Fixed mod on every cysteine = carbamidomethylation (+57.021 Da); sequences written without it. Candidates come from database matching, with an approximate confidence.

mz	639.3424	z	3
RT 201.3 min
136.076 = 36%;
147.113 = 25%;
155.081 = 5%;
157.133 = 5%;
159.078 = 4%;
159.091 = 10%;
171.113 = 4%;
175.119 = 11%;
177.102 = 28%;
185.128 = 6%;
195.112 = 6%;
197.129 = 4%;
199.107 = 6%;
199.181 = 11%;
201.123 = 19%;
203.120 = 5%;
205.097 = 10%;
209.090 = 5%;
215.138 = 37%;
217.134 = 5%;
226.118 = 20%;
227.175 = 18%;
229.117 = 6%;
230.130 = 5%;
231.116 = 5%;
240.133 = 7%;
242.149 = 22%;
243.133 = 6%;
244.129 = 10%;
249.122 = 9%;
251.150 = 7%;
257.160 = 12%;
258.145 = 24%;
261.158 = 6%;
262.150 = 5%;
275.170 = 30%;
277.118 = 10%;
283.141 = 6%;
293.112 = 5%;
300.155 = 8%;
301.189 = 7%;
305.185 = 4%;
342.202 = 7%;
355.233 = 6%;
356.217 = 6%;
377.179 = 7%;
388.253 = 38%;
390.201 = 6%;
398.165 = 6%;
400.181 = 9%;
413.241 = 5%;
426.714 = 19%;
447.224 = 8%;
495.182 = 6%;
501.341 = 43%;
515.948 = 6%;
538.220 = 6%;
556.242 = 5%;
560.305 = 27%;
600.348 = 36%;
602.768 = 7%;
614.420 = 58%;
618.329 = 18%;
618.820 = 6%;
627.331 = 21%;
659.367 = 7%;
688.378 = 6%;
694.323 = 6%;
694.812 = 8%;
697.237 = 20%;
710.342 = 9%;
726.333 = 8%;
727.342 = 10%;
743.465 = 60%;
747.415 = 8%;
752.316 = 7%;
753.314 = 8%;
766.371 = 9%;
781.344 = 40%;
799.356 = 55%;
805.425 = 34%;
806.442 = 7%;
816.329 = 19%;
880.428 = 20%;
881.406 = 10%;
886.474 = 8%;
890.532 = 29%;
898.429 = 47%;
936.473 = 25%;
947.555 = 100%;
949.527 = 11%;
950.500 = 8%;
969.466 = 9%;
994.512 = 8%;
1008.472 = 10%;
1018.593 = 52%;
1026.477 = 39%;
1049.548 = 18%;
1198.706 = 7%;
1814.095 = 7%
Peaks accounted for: y1+ = 147.113; internal GT = 159.078; internal VA = 171.113; internal GF-CO = 177.102; internal LL-CO = 199.181; internal TV = 201.123; internal GF = 205.097; internal EL-CO = 215.138; b2-H2O+ = 226.118; internal LL = 227.175; internal LQ = 242.149; internal EL = 243.133; b2+ = 244.129; internal FE-CO = 249.122; y2-H2O+ = 257.160; y2-NH3+ = 258.145; y2+ = 275.170; internal FE = 277.118; internal PQG = 283.141; internal LLQ = 355.233; internal ELL = 356.217; y3+ = 388.253; internal FEL = 390.201; internal DPQG = 398.165; b8++ = 400.181; internal GFEL = 447.224; y4+ = 501.341; y5+ = 614.420; y6+ = 743.465; b8-H2O+ = 781.344; b8+ = 799.356; b9-NH3+ = 881.406; y7+ = 890.532; b9+ = 898.429; y8+ = 947.555; b10+ = 969.466; b11-H2O+ = 1008.472; y9+ = 1018.593; b11+ = 1026.477
Top candidate: KDPQGN[Deamidated]GTVAGFELLLQK
Assignment confidence: 90%
Close rivals: KDPQ[Deamidated]GNGTVAGFELLLQK - 10%
Positional isomers that this scan does not fully resolve.
Precursor error: +0.1 ppm | Intensity explained: 60% | From protein: Growth arrest-specific protein 7 (GAS7, O60861) | Residues: 209-226 | Organism: Homo sapiens | Order taken from the database: K1-D2, P3-T8

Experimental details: The analysed material came from Homo sapiens. Sample conditions: material: peripheral blood mononuclear cell nuclear extract; treatment: none (nuclear proteome); extract: nuclear extract, FASP digest; method: label-free, SAX fractionation; fraction: SAX pH 6. Enzyme used for proteolysis: trypsin. The fragmentation method was HCD.